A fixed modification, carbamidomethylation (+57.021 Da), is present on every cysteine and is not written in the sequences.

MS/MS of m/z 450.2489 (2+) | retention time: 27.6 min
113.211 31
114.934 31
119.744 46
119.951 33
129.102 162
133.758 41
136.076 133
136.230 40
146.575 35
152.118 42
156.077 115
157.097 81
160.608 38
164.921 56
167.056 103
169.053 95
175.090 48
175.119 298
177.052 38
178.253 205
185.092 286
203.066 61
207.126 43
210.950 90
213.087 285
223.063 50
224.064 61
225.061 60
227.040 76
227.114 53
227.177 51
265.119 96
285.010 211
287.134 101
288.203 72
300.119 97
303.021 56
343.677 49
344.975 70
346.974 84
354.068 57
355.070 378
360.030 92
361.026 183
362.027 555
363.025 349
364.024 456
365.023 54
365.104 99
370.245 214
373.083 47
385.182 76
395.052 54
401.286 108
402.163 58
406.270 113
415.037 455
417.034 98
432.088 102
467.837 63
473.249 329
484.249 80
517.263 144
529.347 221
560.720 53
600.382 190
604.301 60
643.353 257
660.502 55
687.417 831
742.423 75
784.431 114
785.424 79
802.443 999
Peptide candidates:
1. PDSAQILR: confident
Formula: C38H66N12O13 | Intensity explained: 35% | Bond coverage: 7 of 7 | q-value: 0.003 | Termini: one end was not made by the enzyme
Peak assignments: 175.119 [y1] | 185.092 [a2] | 213.087 [b2] | 287.134 [SAQ internal] | 288.203 [y2] | 300.119 [b3] | 401.286 [y3] | 402.163 [DSAQ internal] | 529.347 [y4] | 600.382 [y5] | 687.417 [y6] | 784.431 [y7-H2O] | 785.424 [y7-NH3] | 802.443 [y7]

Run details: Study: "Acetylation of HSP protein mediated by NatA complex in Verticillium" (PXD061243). Sampled organism(s): Verticillium dahliae. Conditions of this sample: strain: Vd592; material: mycelium. Protein cleavage by trypsin. Spectra from Q Exactive, fragmentation method HCD.